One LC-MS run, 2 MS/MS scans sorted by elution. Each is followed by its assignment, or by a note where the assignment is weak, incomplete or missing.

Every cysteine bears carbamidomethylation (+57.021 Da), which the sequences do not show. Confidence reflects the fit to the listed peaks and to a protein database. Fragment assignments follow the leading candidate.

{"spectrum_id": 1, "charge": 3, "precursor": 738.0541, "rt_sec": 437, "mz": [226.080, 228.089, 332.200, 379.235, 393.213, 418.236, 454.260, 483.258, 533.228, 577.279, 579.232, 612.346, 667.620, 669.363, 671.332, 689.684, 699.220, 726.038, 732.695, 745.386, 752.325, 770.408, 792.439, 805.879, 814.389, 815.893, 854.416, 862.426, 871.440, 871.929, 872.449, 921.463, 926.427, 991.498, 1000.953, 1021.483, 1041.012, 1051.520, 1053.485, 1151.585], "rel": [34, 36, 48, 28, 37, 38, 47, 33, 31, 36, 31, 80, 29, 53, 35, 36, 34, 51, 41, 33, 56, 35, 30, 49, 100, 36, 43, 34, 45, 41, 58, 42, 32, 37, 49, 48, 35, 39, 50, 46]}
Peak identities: b5-H2O = 454.260, y5 = 612.346, y6 = 669.363, y12++ = 671.332, y15-NH3++ = 805.879, y15++ = 814.389, y16-NH3++ = 862.426, y20-H2O++ = 1041.012
Proposed sequence: LTGTVIGTQGSWN[+0.9840]NIGNTIHK
Reliability: 30%
Runners-up: LTGTVIGTQGSWNN[+0.9840]IGNTIHK (prob. 25%)
The fragments leave the site open.

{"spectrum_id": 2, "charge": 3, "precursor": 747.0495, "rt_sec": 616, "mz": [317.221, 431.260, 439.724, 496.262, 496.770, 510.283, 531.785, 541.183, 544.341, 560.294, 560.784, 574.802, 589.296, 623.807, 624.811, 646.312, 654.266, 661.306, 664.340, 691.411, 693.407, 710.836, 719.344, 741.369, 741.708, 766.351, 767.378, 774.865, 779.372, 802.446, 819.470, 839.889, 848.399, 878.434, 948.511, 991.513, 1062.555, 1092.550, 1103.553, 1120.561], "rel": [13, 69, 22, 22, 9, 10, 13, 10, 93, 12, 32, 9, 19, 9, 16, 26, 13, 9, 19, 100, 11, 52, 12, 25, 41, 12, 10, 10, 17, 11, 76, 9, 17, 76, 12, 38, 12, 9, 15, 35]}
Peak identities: no assignments
Proposed sequence: no reliable match

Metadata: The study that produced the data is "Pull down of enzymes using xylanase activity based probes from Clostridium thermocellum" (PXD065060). Sample source (organism): Acetivibrio thermocellus DSM 2360. Secretome incubated with biotin probe, acetone precipitation, streptavidin magnetic bead capture, on-bead trypsin digestion in TEAB, EvoTip, timsTOF HT LC-MS/MS. Sample conditions: strain: DSM 2360; material: secretome; medium: MTC medium with cellobiose. The peptides result from digestion with trypsin. Mass spectrometer: timsTOF HT.